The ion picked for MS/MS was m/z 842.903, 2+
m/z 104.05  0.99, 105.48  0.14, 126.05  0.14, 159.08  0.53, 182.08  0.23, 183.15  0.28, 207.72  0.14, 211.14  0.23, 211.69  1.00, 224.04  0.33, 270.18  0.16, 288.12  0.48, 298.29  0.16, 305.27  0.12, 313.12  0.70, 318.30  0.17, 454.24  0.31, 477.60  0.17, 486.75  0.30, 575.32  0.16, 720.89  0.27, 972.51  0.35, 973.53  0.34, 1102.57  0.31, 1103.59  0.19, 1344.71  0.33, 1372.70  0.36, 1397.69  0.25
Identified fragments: 104.05: imm. M; 159.08: b2; 182.08: y1; 270.18: int. VGI; 288.12: b3; 313.12: y2; 454.24: y8-NH3++; 1372.70: b13; 1397.69: y12
Candidates:
1. TGEPFDNRVSVGIMY	0.70
2. something unlisted	0.30
Measured neutral mass: 1683.791 Da

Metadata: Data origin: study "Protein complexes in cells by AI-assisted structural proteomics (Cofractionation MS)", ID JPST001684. Sample species: Bacillus subtilis subsp. subtilis str. 168. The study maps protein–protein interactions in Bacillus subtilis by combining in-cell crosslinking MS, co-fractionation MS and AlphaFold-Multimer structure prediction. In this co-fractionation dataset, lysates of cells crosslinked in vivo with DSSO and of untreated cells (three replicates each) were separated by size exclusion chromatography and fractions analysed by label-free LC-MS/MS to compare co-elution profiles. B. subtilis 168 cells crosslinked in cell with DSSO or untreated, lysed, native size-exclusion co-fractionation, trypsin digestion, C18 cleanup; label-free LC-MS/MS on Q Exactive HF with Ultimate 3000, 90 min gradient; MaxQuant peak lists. Recorded for this sample: strain: 168. Proteins were subjected to digestion with trypsin.